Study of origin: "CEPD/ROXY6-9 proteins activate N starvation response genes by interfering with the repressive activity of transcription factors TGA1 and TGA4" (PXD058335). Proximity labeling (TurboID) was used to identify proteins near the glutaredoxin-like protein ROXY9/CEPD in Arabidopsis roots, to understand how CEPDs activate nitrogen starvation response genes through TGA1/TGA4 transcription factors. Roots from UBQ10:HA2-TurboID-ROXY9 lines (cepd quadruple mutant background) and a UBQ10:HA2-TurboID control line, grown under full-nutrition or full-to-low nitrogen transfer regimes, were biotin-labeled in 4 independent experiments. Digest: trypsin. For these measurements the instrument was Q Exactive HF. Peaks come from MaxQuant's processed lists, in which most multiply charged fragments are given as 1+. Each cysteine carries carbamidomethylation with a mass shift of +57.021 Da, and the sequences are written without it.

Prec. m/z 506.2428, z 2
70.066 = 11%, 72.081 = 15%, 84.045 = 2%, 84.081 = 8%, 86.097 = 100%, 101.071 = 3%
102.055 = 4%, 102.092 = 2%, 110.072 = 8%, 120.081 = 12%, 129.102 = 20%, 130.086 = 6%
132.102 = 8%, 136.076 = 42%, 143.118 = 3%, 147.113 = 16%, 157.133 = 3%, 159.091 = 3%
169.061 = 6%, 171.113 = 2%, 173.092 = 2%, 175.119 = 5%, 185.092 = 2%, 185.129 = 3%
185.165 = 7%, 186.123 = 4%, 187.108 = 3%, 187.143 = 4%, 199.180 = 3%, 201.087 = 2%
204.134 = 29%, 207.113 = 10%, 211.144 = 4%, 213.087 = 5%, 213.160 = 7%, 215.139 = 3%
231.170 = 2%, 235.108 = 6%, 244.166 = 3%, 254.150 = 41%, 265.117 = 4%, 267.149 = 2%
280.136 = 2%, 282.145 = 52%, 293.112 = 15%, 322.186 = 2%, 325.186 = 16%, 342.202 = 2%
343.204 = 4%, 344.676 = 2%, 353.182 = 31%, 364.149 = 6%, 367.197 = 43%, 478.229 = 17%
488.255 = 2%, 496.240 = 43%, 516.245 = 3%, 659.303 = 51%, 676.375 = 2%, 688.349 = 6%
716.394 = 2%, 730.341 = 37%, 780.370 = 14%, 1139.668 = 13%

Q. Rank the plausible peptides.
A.
1. [-17.0265]-QGIAYEYGK - 0.99

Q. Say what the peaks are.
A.
147.113,y1
204.134,y2
367.197,y3
496.240,y4
659.303,y5
730.341,y6
169.061,b2
282.145,b3
353.182,b4
516.245,b5
129.102,y1-18
130.086,y1-17
186.123,y2-18
187.108,y2-17
478.229,y4-18
265.117,b3-17
84.045,a1
254.150,a3
325.186,a4
143.118,int(GI-28)
157.133,int(IA-28)
171.113,int(GI)
185.129,int(IA)
207.113,int(AY-28)
235.108,int(AY)
293.112,int(YE)
364.149,int(AYE)
84.081,imm K-17
86.097,imm L/I
101.071,imm Q
102.055,imm E
136.076,imm Y

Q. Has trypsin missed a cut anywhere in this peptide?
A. Zero.

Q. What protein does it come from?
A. Trifunctional UDP-glucose 4,6-dehydratase/UDP-4-keto-6-deoxy-D-glucose 3,5-epimerase/UDP-4-keto-L-rhamnose-reductase RHM1 (RHM1, Q9SYM5), residues 407 to 415.

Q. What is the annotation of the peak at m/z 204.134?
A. m/z 204.134: y2, the last 2 residues (GK), charge 1+.